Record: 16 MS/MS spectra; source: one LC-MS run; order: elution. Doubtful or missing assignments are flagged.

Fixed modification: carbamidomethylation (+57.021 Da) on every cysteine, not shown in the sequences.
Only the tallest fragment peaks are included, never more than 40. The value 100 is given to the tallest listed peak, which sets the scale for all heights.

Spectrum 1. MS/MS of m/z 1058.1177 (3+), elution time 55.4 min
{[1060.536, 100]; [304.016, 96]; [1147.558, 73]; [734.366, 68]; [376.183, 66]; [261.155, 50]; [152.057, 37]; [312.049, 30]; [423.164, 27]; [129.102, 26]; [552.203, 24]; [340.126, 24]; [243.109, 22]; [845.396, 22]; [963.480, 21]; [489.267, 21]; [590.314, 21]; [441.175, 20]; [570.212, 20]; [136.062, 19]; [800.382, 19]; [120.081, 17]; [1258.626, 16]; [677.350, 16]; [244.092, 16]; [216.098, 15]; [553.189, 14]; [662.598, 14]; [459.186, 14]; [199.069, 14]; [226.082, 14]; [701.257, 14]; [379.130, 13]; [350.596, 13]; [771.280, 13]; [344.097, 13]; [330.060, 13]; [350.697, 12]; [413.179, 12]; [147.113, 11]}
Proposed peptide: ENNTESADSNDFNQNDTQSPTQGSTIDNK picked at isotope +1 [fairly confident]
Modifications: none
Bonds covered: 12 of 28
Stretches of unproven order: E1-N2, N3-T4, E5-Q18, T21-Q22
Peak annotations:
- 1060.54: y10+
- 1147.56: y11+
- 734.37: y7+
- 376.18: y3+
- 261.16: y2+
- 129.10: y1-H2O+
- 340.13: b3-H2O+
- 243.11: int(NQ)
- 845.40: y8-NH3+
- 963.48: y9+
- 489.27: y4+
- 590.31: y5+
- 441.18: b4-H2O+
- 570.21: b5-H2O+
- 120.08: Imm-F
- 677.35: y6+
- 244.09: b2+
- 216.10: a2+
- 459.19: b4+
- 226.08: b2-H2O+
- 147.11: y1+

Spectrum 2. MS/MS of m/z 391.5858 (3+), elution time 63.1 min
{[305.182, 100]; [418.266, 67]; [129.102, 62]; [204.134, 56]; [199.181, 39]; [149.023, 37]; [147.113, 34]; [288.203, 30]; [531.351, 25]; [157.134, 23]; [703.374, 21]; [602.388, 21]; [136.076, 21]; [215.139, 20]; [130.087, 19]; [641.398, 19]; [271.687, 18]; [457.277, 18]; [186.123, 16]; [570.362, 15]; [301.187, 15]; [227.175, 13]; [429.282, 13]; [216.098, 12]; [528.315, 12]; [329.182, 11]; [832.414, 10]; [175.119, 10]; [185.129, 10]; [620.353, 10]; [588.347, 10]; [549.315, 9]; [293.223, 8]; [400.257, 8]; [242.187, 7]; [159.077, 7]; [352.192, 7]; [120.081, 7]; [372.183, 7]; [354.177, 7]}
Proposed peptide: LKTGGIALITGK picked at isotope +1 [confident]
Modifications: none
Bonds covered: 9 of 11
Stretches of unproven order: L1-K2, T3-G4
Peak annotations:
- 305.18: y3+
- 418.27: y4+
- 129.10: y1-H2O+
- 204.13: y2+
- 199.18: int(LI-CO)
- 147.11: y1+
- 531.35: y5+
- 157.13: int(IA-CO)
- 602.39: y6+
- 215.14: int(IT)
- 130.09: y1-NH3+
- 641.40: b7+
- 457.28: b5+
- 186.12: y2-H2O+
- 570.36: b6+
- 227.18: int(LI)
- 429.28: a5+
- 216.10: int(TGG)
- 329.18: int(TGGI)
- 185.13: int(IA)
- 400.26: b4+
- 242.19: b2+
- 159.08: int(TG)

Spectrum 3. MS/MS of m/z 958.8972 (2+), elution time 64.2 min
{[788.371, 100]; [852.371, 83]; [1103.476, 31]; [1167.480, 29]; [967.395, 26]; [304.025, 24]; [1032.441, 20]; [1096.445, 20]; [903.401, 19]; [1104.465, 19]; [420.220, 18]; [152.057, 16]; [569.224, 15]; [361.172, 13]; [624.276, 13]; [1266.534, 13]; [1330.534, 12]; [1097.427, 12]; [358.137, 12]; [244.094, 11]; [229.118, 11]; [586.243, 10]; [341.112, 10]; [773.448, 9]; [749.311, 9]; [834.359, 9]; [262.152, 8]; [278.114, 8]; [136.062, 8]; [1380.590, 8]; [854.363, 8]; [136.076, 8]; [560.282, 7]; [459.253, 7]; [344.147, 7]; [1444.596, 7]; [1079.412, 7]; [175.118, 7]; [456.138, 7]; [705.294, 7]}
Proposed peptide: LDDQNYAEDPMGM[Oxidation]SASR picked at isotope +1 [fairly confident]
Modifications: oxidation on M13
Bonds covered: 12 of 16
Stretches of unproven order: L1-D2, P10-M11, G12-M13, S14-A15
Peak annotations:
- 788.37: y8-CH4SO+
- 852.37: y8+
- 1103.48: y11-CH4SO+
- 1167.48: y11+
- 967.40: y9+
- 1032.44: y10-CH4SO+
- 1096.45: y10+
- 903.40: y9-CH4SO+
- 420.22: y4+
- 569.22: b5-NH3+
- 624.28: y6+
- 1266.53: y12-CH4SO+
- 1330.53: y12+
- 358.14: int(DQN)
- 244.09: int(DQ)
- 229.12: b2+
- 586.24: b5+
- 749.31: b6+
- 834.36: y8-H2O+
- 262.15: y2+
- 278.11: int(NY)
- 1380.59: y13-CH4SO+
- 136.08: Imm-Y
- 560.28: y6-CH4SO+
- 344.15: b3+
- 1444.60: y13+
- 1079.41: y10-NH3+
- 175.12: y1+

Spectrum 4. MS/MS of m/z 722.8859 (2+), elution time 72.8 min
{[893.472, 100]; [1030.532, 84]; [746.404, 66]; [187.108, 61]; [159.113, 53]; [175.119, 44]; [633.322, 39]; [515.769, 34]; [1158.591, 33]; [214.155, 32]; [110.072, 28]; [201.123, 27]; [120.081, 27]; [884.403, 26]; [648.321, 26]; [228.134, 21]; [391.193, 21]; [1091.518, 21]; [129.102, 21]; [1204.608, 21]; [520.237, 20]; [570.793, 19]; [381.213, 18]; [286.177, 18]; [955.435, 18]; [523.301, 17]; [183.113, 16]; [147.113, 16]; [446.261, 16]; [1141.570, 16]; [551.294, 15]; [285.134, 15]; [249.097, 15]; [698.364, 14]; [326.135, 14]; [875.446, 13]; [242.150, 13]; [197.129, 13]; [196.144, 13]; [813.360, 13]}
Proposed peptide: SVVQHFIIETDR picked at isotope +1 [confident]
Modifications: none
Bonds covered: 9 of 11
Stretches of unproven order: S1-V2, T10-D11
Peak annotations:
- 893.47: y7+
- 1030.53: y8+
- 746.40: y6+
- 187.11: b2+
- 159.11: a2+
- 175.12: y1+
- 633.32: y5+
- 515.77: y8++
- 1158.59: y9+
- 110.07: Imm-H
- 120.08: Imm-F
- 228.13: int(VQ)
- 391.19: y3+
- 520.24: y4+
- 570.79: y9-H2O++
- 286.18: b3+
- 523.30: a5+
- 1141.57: y9-NH3+
- 551.29: b5+
- 285.13: int(HF)
- 698.36: b6+

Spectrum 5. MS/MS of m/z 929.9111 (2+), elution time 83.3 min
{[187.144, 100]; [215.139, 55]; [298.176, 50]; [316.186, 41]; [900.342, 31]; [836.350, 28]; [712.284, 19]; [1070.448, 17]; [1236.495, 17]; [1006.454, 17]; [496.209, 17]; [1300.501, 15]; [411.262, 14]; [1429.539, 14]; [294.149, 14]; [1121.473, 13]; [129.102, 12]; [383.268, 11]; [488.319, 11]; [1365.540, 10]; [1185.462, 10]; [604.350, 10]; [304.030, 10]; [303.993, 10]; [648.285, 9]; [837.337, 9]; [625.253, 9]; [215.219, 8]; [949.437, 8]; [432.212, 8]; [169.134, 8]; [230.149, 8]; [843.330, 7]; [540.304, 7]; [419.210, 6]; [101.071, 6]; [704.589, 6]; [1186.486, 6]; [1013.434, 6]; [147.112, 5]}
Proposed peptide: TLTIEDN[Deamidated]GIGMSESDM[Oxidation]K picked at isotope +1 [fairly confident]
Modifications: deamidation on N7 and oxidation on M16
Bonds covered: 14 of 16
Stretches of unproven order: T1-L2, S14-D15
Peak annotations:
- 187.14: a2+
- 215.14: b2+
- 298.18: b3-H2O+
- 316.19: b3+
- 900.34: y8+
- 836.35: y8-CH4SO+
- 712.28: y6+
- 1070.45: y10+
- 1236.50: y12-CH4SO+
- 1006.45: y10-CH4SO+
- 496.21: y4+
- 1300.50: y12+
- 411.26: b4-H2O+
- 1429.54: y13+
- 294.15: y2+
- 1121.47: y11-CH4SO+
- 129.10: y1-H2O+
- 1365.54: y13-CH4SO+
- 1185.46: y11+
- 648.29: y6-CH4SO+
- 625.25: y5+
- 230.15: y2-CH4SO+
- 843.33: y7+
- 540.30: b5-H2O+
- 1013.43: y9+
- 147.11: y1+

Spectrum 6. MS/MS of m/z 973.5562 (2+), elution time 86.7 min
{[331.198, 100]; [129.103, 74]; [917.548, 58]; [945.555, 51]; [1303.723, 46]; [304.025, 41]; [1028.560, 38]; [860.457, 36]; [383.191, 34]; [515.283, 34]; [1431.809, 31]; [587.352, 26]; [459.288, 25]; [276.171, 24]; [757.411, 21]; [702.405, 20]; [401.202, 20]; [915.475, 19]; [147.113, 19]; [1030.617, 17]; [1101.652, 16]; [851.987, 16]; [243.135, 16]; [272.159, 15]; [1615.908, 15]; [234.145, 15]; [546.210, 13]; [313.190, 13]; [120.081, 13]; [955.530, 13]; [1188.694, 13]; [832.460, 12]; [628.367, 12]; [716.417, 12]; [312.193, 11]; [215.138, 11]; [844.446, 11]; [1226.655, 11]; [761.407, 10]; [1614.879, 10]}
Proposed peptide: LESALKDSALPTLFKPSK picked at isotope +1 [confident]
Modifications: none
Bonds covered: 13 of 17
Stretches of unproven order: L1-E2, S3-A4, P11-T12, L13-F14
Peak annotations:
- 331.20: y3+
- 129.10: y1-H2O+
- 917.55: y8+
- 1303.72: y12+
- 1028.56: b10+
- 383.19: b4-H2O+
- 1431.81: y13+
- 587.35: int(PTLFK)
- 459.29: y4+
- 276.17: int(FK)
- 757.41: b7+
- 702.41: y6-NH3+
- 401.20: b4+
- 915.48: b9+
- 147.11: y1+
- 1030.62: y9+
- 1101.65: y10+
- 851.99: y16++
- 243.14: b2+
- 272.16: int(SAL)
- 234.15: y2+
- 313.19: y3-H2O+
- 120.08: Imm-F
- 1188.69: y11+
- 716.42: y13++
- 312.19: int(LPT)
- 215.14: a2+
- 844.45: b8+
- 1226.66: b12+
- 1614.88: b15+

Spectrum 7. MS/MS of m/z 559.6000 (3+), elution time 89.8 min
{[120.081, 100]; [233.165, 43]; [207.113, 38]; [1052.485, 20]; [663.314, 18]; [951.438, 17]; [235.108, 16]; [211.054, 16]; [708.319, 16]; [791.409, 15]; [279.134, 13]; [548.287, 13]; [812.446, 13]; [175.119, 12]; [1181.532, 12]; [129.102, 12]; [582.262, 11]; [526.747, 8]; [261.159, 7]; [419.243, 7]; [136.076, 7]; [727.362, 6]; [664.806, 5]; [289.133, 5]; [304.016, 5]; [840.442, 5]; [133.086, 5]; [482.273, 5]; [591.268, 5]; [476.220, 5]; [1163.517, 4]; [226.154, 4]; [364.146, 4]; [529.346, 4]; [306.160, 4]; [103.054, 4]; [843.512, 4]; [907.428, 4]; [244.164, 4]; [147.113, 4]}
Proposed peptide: FLSFETCKDELMR picked at isotope +1 [confident]
Modifications: only the fixed ones
Bonds covered: 11 of 12
Stretches of unproven order: F1-L2
Peak annotations:
- 120.08: Imm-F
- 233.17: a2+
- 207.11: int(SF-CO)
- 1052.49: y8+
- 663.31: y5+
- 951.44: y7+
- 235.11: int(SF)
- 708.32: y11++
- 791.41: y6+
- 548.29: y4+
- 175.12: y1+
- 1181.53: y9+
- 582.26: y9-H2O++
- 526.75: y8++
- 261.16: b2+
- 419.24: y3+
- 664.81: y10++
- 289.13: y2-NH3+
- 591.27: y9++
- 476.22: y7++
- 1163.52: y9-H2O+
- 306.16: y2+

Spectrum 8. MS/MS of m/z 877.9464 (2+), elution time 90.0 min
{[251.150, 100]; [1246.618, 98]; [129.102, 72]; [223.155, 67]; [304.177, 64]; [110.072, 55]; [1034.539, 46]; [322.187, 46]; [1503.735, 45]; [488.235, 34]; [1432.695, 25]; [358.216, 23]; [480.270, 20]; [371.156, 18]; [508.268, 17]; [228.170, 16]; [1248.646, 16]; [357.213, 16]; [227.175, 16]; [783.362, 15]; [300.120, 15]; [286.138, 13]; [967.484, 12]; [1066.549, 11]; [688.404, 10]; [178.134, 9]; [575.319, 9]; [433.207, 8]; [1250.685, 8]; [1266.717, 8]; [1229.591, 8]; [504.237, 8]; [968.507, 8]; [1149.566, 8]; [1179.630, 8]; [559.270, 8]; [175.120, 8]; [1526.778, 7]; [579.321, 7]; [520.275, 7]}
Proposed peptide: HLAWPDGNYNQGLLR picked at isotope +1 [fairly confident]
Modifications: none
Bonds covered: 6 of 14
Stretches of unproven order: H1-L2, G7-L14
Peak annotations:
- 251.15: b2+
- 1246.62: y11+
- 223.16: a2+
- 304.18: b3-H2O+
- 110.07: Imm-H
- 1034.54: y9+
- 322.19: b3+
- 1503.74: y13+
- 1432.70: y12+
- 480.27: a4+
- 508.27: b4+
- 227.18: int(LL)
- 1229.59: y11-NH3+
- 1149.57: y10+
- 175.12: y1+

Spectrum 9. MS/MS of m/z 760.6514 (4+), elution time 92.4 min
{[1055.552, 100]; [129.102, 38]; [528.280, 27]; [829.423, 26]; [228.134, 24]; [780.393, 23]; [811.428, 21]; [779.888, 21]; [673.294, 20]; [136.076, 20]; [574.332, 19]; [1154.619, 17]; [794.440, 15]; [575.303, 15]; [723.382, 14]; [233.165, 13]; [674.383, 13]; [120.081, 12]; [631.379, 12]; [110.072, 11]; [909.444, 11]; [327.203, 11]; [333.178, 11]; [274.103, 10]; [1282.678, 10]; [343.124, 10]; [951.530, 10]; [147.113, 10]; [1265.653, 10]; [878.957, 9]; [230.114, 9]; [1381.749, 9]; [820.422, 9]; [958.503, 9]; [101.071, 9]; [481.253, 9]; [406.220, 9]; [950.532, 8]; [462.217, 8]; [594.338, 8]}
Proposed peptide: GDTSSGGKKPATLETGAVVQVPFHVLEGEK picked at isotope +1 [fairly confident]
Modifications: none
Bonds covered: 12 of 29
Stretches of unproven order: G1-T3, S4-A17, H24-V25, G28-E29
Peak annotations:
- 1055.55: y9+
- 129.10: y1-H2O+
- 528.28: y9++
- 829.42: b18++
- 228.13: int(VQ)
- 780.39: b17++ isotope
- 811.43: y7+
- 779.89: b17++
- 1154.62: y10+
- 575.30: y5+
- 723.38: int(PFHVLE)
- 120.08: Imm-F
- 110.07: Imm-H
- 327.20: int(VVQ)
- 333.18: y3+
- 274.10: b3+
- 1282.68: y11+
- 343.12: b4-H2O+
- 147.11: y1+
- 1265.65: y11-NH3+
- 878.96: b19++
- 230.11: int(TGA)
- 1381.75: y12+
- 820.42: b18-H2O++
- 958.50: y8+
- 101.07: Imm-Q
- 481.25: int(VPFH)
- 406.22: y7++
- 462.22: y4+
- 594.34: int(PFHVL)

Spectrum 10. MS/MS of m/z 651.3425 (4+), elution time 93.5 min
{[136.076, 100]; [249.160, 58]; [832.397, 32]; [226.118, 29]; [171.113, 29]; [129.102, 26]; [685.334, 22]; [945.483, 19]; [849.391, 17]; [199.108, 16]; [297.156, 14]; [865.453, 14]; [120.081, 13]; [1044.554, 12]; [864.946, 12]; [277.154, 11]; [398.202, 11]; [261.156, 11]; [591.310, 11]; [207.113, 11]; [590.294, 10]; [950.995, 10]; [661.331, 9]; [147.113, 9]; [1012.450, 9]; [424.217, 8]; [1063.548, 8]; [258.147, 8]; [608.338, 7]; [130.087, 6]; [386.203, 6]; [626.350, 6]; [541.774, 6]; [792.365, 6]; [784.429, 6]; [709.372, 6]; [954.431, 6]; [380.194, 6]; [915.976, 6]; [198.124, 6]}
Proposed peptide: YLPTPQATPTKDDKVIFGGFYNK picked at isotope +2 [confident]
Modifications: none
Bonds covered: 11 of 22
Stretches of unproven order: Y1-L2, P3-T4, P5-Q6, A7-T8, P9-K14, G18-F20
Peak annotations:
- 136.08: Imm-Y
- 249.16: a2+
- 832.40: y7+
- 226.12: int(PQ)
- 171.11: int(PT-CO)
- 129.10: y1-H2O+
- 685.33: y6+
- 945.48: y8+
- 199.11: int(PT)
- 297.16: int(PQA)
- 865.45: y15++ isotope
- 120.08: Imm-F
- 1044.55: y9+
- 864.95: y15++
- 277.15: b2+
- 398.20: int(TPQA)
- 261.16: y2+
- 591.31: b11-NH3++
- 951.00: y17++
- 147.11: y1+
- 424.22: y3+
- 1063.55: y19++
- 130.09: y1-NH3+
- 709.37: y19+++
- 198.12: int(PQ-CO)

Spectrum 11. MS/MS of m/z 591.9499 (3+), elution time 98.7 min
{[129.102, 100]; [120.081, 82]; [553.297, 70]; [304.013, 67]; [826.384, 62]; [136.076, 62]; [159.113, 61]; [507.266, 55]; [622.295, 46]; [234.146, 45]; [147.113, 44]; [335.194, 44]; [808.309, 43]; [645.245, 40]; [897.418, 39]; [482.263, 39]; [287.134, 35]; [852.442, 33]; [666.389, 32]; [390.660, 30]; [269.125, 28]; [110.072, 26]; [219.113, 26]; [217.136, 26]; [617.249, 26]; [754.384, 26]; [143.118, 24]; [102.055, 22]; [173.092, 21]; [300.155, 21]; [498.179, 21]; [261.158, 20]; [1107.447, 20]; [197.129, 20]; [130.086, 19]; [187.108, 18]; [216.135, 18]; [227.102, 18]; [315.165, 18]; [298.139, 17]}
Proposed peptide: AECHFYLGEIAFTSK picked at isotope +1 [confident]
Modifications: only the fixed ones
Bonds covered: 10 of 14
Stretches of unproven order: A1-H4, G8-E9
Peak annotations:
- 129.10: y1-H2O+
- 120.08: Imm-F
- 553.30: y5+
- 136.08: Imm-Y
- 234.15: y2+
- 147.11: y1+
- 335.19: y3+
- 808.31: b6+
- 645.25: b5+
- 482.26: y4+
- 852.44: y8+
- 666.39: y6+
- 110.07: Imm-H
- 219.11: int(AF)
- 617.25: a5+
- 102.06: Imm-E
- 173.09: a2+
- 300.16: int(LGE)
- 498.18: b4+
- 1107.45: b9+
- 130.09: y1-NH3+
- 216.14: y2-H2O+

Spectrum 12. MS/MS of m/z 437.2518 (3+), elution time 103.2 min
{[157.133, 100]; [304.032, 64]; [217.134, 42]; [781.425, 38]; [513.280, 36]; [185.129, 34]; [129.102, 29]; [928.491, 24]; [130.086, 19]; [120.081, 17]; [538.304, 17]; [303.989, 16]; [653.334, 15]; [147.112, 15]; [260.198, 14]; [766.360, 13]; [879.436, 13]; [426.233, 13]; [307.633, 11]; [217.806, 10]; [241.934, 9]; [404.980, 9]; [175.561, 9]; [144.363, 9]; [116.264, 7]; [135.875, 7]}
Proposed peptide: AIVPFKDFMIK picked at isotope +1 [confident]
Modifications: none
Bonds covered: 8 of 10
Stretches of unproven order: A1-I2, F8-M9
Peak annotations:
- 157.13: a2+
- 781.43: y6+
- 513.28: y8++
- 185.13: b2+
- 129.10: y1-H2O+
- 928.49: y7+
- 130.09: y1-NH3+
- 120.08: Imm-F
- 538.30: y4+
- 653.33: y5+
- 147.11: y1+
- 260.20: y2+
- 766.36: int(PFKDFM)

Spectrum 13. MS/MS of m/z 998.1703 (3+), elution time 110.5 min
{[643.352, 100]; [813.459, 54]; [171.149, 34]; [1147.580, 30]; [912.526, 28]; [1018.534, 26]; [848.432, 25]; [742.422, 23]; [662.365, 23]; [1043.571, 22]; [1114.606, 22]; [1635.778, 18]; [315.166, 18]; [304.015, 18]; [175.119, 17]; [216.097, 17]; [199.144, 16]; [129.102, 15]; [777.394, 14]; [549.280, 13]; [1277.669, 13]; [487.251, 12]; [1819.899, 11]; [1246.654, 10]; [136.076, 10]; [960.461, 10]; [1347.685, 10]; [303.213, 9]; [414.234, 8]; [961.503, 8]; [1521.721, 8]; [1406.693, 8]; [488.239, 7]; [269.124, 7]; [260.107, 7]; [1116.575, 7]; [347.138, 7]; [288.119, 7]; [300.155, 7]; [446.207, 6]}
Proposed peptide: AKIEIQQSDSTTGVN[Deamidated]ATVEGIADIGMVSR picked at isotope +1 [tentative]; else AKIEIQQ[Deamidated]SDSTTGVNATVEGIADIGMVSR picked at isotope +1 [doubtful]; else AKIEIQ[Deamidated]QSDSTTGVNATVEGIADIGMVSR picked at isotope +1 [doubtful]
Peak annotations under the best match:
- 1147.58: y11+
- 1018.53: y10+
- 848.43: y8+
- 662.37: y6+
- 175.12: y1+
- 777.39: y7+
- 549.28: y5+
- 1246.65: y12+
- 1347.69: y13+
- 961.50: y9+
- 288.12: int(N[Deamidated]AT)
- 300.16: int(EGI)

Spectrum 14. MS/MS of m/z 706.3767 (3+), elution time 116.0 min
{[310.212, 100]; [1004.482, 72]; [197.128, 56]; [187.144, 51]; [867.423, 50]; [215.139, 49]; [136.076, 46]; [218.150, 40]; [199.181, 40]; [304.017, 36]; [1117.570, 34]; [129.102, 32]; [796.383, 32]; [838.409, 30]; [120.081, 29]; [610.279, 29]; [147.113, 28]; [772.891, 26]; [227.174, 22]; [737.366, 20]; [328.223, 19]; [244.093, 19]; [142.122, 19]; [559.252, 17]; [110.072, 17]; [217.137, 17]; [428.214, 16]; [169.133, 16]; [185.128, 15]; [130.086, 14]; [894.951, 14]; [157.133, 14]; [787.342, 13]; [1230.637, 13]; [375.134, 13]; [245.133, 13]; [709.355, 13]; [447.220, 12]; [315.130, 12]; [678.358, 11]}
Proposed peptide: LTLIMAGDALLHASVYNDAK picked at isotope +1 [confident]
Modifications: none
Bonds covered: 15 of 19
Stretches of unproven order: L1-T2, G7-A9, N17-D18
Peak annotations:
- 310.21: b3-H2O+
- 1004.48: y9+
- 197.13: b2-H2O+
- 187.14: a2+
- 867.42: y8+
- 215.14: b2+
- 136.08: Imm-Y
- 218.15: y2+
- 199.18: int(LI-CO)
- 1117.57: y10+
- 129.10: y1-H2O+
- 796.38: y7+
- 838.41: y16++
- 610.28: y5+
- 147.11: y1+
- 772.89: y15++
- 227.17: int(LI)
- 737.37: y14++
- 328.22: b3+
- 244.09: int(AGD)
- 110.07: Imm-H
- 217.14: int(IM-CO)
- 185.13: int(AL)
- 130.09: y1-NH3+
- 894.95: y17++
- 157.13: int(AL-CO)
- 1230.64: y11+
- 375.13: int(MAGD)
- 245.13: int(IM)
- 709.36: y6+
- 447.22: y4+
- 315.13: int(AGDA)

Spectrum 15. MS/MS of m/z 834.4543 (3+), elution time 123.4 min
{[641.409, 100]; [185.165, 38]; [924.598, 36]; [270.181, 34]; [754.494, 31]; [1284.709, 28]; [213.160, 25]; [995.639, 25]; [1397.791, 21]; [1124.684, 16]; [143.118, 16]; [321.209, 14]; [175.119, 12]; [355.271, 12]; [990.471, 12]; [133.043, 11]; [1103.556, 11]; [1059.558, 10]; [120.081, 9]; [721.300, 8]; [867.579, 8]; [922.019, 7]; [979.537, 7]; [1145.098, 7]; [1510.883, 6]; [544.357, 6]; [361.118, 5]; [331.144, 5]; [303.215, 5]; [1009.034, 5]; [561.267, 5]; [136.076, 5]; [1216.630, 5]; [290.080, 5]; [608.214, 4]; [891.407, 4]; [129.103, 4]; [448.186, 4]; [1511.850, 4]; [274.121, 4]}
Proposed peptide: VLGICN[Deamidated]GFQILCEAGLLPGALKR picked at isotope +1 [fairly confident]
Modifications: deamidation on N6
Bonds covered: 16 of 22
Stretches of unproven order: V1-L2, I4-C5, G7-Q9, G19-L21
Peak annotations:
- 641.41: y6+
- 185.17: a2+
- 924.60: y9+
- 270.18: b3+
- 754.49: y7+
- 1284.71: y12+
- 213.16: b2+
- 995.64: y10+
- 1397.79: y13+
- 1124.68: y11+
- 321.21: y6++
- 175.12: y1+
- 990.47: b9+
- 133.04: Imm-C(cam)
- 1103.56: b10+
- 120.08: Imm-F
- 867.58: y8+
- 922.02: y17++
- 979.54: y18++
- 1510.88: y14+
- 544.36: y5+
- 361.12: int(CEA)
- 331.14: int(GIC)
- 303.22: y2+
- 1216.63: b11+
- 290.08: int(CE)
- 448.19: int(N[Deamidated]GFQ)
- 274.12: int(IC)

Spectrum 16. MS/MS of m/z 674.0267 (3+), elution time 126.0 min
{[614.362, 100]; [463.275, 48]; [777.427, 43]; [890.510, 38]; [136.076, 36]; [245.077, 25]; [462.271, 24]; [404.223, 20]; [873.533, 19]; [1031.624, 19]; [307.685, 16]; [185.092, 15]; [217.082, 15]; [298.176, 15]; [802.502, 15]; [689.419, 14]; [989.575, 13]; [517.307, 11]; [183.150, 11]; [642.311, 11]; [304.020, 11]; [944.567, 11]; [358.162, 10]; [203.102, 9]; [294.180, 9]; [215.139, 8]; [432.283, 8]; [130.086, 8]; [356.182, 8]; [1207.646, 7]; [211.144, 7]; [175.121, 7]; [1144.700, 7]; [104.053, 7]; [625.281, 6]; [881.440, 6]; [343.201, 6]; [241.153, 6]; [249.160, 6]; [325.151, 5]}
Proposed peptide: DELANVGISMVLYPLSAAR picked at isotope +1 [confident]
Modifications: none
Bonds covered: 11 of 18
Stretches of unproven order: D1-E2, A4-V6, G7-I8, S9-M10, S16-A18
Peak annotations:
- 614.36: y6+
- 777.43: y7+
- 890.51: y8+
- 136.08: Imm-Y
- 245.08: b2+
- 404.22: y4+
- 307.69: y6++
- 217.08: a2+
- 298.18: int(PLS)
- 989.58: y9+
- 517.31: y5+
- 183.15: int(PL-CO)
- 642.31: b6+
- 358.16: b3+
- 1207.65: y11+
- 211.14: int(PL)
- 175.12: y1+
- 104.05: Imm-M
- 625.28: b6-NH3+
- 881.44: b9-H2O+

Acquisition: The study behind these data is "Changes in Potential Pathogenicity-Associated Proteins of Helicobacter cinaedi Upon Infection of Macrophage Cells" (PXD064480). The sample was taken from Helicobacter cinaedi CCUG 18818 = ATCC BAA-847. Proteome of Helicobacter cinaedi strain BAA-847 was profiled under standard culture conditions and after 24 h infection of M1-type macrophages derived from donor blood, to find proteins linked to pathogenicity and foam cell formation. Sample details: strain: ATCC BAA-847. The protease here was trypsin. The instrument used was Q Exactive HF.